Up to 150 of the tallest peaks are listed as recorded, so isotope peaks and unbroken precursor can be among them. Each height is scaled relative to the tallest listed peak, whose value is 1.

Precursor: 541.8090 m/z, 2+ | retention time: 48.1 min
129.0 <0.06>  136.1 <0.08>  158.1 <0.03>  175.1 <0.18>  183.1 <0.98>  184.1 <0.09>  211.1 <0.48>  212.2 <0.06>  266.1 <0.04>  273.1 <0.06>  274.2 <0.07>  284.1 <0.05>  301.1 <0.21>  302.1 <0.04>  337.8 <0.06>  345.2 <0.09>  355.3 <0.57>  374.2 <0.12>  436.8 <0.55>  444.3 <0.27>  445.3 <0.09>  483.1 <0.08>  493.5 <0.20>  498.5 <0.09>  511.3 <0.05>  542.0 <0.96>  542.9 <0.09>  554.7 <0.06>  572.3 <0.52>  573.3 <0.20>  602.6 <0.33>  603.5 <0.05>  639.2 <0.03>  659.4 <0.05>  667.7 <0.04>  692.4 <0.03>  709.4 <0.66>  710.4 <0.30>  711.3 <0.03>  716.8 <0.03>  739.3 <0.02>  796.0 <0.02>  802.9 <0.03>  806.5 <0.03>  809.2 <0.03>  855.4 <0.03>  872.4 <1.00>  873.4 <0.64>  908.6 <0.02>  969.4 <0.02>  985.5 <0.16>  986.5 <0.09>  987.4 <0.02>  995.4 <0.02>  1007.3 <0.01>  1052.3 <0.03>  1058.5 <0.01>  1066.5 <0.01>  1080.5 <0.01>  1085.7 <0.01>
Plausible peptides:
- PIYHQVAVR, near certain, 99%
Formula: C50H79N15O12; Calculated monoisotopic mass: 1081.6033 Da; Error: +0.2 ppm; Matched intensity: 73%; Backbone bonds with an ion: 8 of 8; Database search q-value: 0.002; From protein: acetyl-CoA carboxylase (LOC108715603, A0A1L8HZX3); Location: 2256-2264; Organism: Xenopus laevis; Neutral mass: 1081.603 Da; Peptide ends: one end was not made by the enzyme; Residues whose order the peaks leave open: none
Ions assigned: 136.1 = imm(Y) | 158.1 = y1-NH3 | 175.1 = y1 | 183.1 = a2 | 211.1 = b2 | 274.2 = y2 | 345.2 = y3 | 355.3 = y6++ | 374.2 = b3 | 436.8 = y7++ | 444.3 = y4 | 445.3 = y4 M+1 | 493.5 = y8++ | 511.3 = b4 | 572.3 = y5 | 573.3 = y5 M+1 | 639.2 = b5 | 692.4 = y6-NH3 | 709.4 = y6 | 710.4 = y6 M+1 | 855.4 = y7-NH3 | 872.4 = y7 | 873.4 = y7 M+1 | 985.5 = y8 | 986.5 = y8 M+1

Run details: Taxonomy: Xenopus laevis. Sample conditions: material: egg extract; extract: biotinylated H3.3 N-terminal tail peptide pull-down, streptavidin beads. Digested with trypsin. The instrument in this experiment was Orbitrap Fusion; ions were fragmented by HCD. Fragment masses are of low resolution, good to about 0.5 m/z.